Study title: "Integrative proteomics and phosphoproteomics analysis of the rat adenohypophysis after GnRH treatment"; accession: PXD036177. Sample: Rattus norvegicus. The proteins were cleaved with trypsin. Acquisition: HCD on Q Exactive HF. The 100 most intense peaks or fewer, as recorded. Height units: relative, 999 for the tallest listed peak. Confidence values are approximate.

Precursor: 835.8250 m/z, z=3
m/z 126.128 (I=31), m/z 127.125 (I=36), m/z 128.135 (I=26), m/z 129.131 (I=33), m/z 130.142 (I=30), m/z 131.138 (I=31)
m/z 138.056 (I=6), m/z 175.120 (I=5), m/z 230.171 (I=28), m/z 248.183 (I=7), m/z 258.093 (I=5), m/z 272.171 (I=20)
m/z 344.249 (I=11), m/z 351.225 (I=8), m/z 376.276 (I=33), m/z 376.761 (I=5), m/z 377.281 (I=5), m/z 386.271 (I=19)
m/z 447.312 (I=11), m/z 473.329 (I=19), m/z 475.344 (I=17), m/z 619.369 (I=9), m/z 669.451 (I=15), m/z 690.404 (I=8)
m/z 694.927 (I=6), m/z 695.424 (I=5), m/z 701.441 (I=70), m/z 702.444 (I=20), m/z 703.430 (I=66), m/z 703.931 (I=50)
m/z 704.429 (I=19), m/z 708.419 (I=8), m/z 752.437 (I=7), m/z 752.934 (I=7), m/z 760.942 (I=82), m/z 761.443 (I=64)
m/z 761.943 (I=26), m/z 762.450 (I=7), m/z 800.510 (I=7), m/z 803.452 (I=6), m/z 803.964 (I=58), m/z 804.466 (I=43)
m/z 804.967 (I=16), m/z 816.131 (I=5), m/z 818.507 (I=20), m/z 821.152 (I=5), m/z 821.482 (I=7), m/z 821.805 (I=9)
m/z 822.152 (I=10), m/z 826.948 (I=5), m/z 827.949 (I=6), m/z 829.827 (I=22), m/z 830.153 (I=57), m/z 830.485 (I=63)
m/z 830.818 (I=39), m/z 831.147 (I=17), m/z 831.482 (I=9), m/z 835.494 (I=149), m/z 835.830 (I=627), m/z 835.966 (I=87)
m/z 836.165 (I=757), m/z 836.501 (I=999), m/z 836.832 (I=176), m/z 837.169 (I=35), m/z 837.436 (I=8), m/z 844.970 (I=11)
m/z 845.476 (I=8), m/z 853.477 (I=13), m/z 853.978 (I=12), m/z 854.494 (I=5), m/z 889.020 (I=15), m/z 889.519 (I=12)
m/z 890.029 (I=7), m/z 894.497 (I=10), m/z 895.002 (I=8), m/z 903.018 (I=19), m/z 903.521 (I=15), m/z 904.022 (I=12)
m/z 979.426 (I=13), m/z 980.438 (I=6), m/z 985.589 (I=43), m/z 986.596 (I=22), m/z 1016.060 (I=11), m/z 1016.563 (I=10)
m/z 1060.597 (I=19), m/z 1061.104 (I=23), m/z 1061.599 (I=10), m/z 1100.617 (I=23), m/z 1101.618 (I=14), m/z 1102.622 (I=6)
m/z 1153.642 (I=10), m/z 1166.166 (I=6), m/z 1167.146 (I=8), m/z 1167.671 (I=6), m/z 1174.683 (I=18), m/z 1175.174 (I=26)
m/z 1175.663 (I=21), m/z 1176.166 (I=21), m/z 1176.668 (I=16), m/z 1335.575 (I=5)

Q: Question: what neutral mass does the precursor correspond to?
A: That works out to 2504.453 Da: (m/z − 1.00728) × 3.

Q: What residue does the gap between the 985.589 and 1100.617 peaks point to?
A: The distance between the peaks is 115.028, which fits the residue mass of aspartate (D), 115.027.

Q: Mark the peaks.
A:
376.276	y1
475.344	y2
701.441	y4
351.225	y4^2
800.510	y5
985.589	y7
1100.617	y8
1060.597	y17^2
386.271	b1
376.761	b4^2
703.430	b10^2
760.942	b11^2
853.477	b13^2
903.018	b14^2
1016.060	b16^2
752.437	b11-NH3^2
844.970	b13-NH3^2
894.497	b14-NH3^2
829.827	prec-H2O^3
830.153	prec-NH3^3
835.830	prec^3
230.171	whole tag
126.128	tag reporter
127.125	tag reporter
128.135	tag reporter
129.131	tag reporter
130.142	tag reporter
131.138	tag reporter
377.281	y1 13C
702.444	y4 13C
703.931	b10^2 13C
704.429	b10^2 13C2
752.934	b11-NH3^2 13C
761.443	b11^2 13C
761.943	b11^2 13C2
762.450	b11^2 13C3
830.485	prec-NH3^3 13C
830.818	prec-NH3^3 13C2
831.147	prec-NH3^3 13C3
836.165	prec^3 13C
836.501	prec^3 13C2
836.832	prec^3 13C3
845.476	b13-NH3^2 13C
853.978	b13^2 13C
895.002	b14-NH3^2 13C
903.521	b14^2 13C
904.022	b14^2 13C2
986.596	y7 13C
1016.563	b16^2 13C
1061.104	y17^2 13C
1061.599	y17^2 13C2
1101.618	y8 13C
1102.622	y8 13C2

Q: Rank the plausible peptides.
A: (+229.16)-RPLRPQVITDDGQVPEVK(+229.16) 0.99

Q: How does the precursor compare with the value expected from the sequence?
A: Theoretical m/z 835.8233; mass error +2.0 ppm.

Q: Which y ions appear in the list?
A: y1, y2, y4, y5, y7, y8 and y17.

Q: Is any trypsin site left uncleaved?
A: No missed sites.

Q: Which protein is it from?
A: RCG37450, isoform CRA_a (rCG_37450, A6KHF3), residues 11 to 28; number of other genes with the same peptide: 1.